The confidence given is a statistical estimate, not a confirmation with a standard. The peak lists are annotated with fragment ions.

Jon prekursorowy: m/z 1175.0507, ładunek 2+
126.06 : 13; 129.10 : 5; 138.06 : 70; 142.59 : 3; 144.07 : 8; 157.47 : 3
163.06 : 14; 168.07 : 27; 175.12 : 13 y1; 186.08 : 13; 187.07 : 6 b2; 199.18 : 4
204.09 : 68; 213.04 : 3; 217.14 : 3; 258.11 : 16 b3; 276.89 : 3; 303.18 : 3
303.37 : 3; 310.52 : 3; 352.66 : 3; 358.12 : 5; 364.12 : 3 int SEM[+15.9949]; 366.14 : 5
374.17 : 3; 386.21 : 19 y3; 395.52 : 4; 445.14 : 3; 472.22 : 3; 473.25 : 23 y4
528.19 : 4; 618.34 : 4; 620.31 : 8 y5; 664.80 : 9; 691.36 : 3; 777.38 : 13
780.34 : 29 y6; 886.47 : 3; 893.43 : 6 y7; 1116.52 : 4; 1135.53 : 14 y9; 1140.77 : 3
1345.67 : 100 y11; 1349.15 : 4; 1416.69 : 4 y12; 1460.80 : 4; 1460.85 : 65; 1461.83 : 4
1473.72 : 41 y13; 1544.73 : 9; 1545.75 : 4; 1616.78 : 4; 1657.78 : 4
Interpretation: GEALSEM[+15.9949]AAGAPINQIC[+57.0215]FSPNR
Confidence: 99%
Alternative assignments: none close
Chemical formula: C98H157N29O34S2; Calculated mass: 2348.0889 Da; Precursor error: -0.9 ppm; Intensity explained: 40%; Bonds covered: 12 of 21; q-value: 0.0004; Protein: Small ribosomal subunit protein RACK1 (P69103); Location: 228-249; Organism: Trypanosoma brucei

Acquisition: Biological source: Trypanosoma brucei. Conditions of this sample: material: cells; time: bloodstream form. Digestion protease: trypsin. The measurements were made on Q Exactive. The software merged each recognised isotope cluster into one peak at charge 1.